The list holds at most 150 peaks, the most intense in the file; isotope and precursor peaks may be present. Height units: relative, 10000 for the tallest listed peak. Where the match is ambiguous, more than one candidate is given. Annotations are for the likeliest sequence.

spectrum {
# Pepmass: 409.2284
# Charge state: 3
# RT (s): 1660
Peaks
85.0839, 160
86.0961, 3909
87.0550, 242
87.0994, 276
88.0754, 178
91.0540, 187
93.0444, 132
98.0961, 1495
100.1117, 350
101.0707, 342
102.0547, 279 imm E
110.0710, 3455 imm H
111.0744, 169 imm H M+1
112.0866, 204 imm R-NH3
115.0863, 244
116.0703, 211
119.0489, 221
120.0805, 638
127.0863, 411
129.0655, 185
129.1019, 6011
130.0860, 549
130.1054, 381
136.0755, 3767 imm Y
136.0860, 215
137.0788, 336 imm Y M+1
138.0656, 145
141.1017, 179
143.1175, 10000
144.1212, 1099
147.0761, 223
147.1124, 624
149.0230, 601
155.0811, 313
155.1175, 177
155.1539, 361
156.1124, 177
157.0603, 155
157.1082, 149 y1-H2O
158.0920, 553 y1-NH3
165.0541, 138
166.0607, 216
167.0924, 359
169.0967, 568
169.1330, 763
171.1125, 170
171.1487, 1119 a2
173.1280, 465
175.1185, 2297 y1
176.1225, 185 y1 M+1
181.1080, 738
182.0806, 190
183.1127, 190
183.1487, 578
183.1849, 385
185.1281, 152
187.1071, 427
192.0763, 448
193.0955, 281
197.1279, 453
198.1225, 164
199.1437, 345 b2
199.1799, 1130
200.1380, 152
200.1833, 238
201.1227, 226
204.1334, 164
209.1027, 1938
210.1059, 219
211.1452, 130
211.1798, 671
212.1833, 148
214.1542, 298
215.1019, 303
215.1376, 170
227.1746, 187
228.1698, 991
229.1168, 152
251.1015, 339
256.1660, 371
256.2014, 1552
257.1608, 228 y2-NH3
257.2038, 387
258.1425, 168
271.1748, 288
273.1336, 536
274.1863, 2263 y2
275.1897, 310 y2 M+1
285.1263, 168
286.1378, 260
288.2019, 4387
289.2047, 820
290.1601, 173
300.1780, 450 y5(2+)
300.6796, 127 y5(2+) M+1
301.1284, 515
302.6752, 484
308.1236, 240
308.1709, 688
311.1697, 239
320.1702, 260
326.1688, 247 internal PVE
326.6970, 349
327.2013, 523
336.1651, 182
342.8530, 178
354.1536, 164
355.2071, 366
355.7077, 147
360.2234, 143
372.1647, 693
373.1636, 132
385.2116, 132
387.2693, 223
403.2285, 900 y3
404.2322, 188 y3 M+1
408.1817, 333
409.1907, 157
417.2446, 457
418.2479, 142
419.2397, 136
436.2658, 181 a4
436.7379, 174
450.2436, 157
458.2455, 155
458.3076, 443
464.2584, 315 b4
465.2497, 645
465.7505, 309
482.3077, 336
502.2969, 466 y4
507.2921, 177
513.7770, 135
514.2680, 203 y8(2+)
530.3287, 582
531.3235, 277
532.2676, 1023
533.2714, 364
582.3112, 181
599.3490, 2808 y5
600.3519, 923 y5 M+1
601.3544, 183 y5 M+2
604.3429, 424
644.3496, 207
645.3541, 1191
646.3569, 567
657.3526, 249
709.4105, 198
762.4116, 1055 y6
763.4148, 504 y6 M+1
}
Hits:
- VVAH[+57.0215]YPVEVR | toss-up, 40%
- [+57.0215]-VVAHYPVEVR | long shot, 20%
- none of these | toss-up, 40%
The fragments leave the site open.
Observed mass: 1224.663 Da

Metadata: Enzymatic digestion was performed using trypsin. The data were collected using HCD fragmentation.